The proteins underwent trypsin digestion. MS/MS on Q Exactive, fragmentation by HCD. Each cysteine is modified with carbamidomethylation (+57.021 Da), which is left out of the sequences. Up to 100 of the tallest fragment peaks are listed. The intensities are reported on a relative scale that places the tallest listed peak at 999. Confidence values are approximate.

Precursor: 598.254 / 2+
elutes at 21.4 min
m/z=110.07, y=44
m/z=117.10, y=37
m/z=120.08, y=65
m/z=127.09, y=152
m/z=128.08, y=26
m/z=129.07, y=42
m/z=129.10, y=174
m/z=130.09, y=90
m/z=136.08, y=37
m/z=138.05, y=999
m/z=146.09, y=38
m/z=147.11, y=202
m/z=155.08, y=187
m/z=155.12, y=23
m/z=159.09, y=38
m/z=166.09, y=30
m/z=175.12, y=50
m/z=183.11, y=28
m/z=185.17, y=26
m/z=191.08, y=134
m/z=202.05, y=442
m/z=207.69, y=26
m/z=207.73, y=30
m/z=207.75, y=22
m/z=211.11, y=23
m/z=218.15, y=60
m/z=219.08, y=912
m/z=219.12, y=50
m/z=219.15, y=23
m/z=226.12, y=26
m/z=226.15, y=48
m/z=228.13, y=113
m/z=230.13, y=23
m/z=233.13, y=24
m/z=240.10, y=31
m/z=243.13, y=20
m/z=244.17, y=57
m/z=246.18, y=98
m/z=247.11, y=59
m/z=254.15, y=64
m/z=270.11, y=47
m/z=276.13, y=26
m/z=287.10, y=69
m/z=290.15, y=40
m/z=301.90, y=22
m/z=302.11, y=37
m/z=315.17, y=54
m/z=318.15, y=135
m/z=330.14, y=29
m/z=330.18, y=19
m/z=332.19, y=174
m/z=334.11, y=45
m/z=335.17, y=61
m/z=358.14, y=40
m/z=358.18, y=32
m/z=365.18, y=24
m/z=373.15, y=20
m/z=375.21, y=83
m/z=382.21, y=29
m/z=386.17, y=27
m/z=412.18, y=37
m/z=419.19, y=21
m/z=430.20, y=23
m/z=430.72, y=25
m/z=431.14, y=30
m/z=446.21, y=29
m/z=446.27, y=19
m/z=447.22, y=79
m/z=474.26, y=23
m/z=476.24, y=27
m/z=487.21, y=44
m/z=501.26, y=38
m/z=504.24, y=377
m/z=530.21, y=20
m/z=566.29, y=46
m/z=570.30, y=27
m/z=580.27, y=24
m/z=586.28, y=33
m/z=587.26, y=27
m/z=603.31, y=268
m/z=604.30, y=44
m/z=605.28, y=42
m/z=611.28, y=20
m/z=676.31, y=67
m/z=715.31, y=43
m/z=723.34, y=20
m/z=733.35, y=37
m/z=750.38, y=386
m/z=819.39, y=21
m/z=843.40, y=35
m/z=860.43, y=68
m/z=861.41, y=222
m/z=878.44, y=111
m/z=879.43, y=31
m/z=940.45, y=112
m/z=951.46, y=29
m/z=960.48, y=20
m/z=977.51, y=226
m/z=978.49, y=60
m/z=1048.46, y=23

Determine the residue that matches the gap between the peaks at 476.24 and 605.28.
They sit 129.04 apart, and that matches glutamate (E) (residue mass 129.04).

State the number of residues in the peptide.
It has 10 residues.

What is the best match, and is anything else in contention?
M(ox)ADWAEDDVK (prob. 0.99)

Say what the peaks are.
y1-H2O	129.10
y1-NH3	130.09
y1	147.11
b2-CH4SO	155.08
W immonium	159.09
a2	191.08
b2	219.08
y2	246.18
b3-CH4SO	270.11
b3	334.11
internal ADW	373.15
internal AEDD	431.14
y4	476.24
y5	605.28
y6	676.31
y9	1048.46

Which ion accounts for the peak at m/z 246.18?
It is y2 at m/z 246.18: the last 2 residues (VK), charge 1+.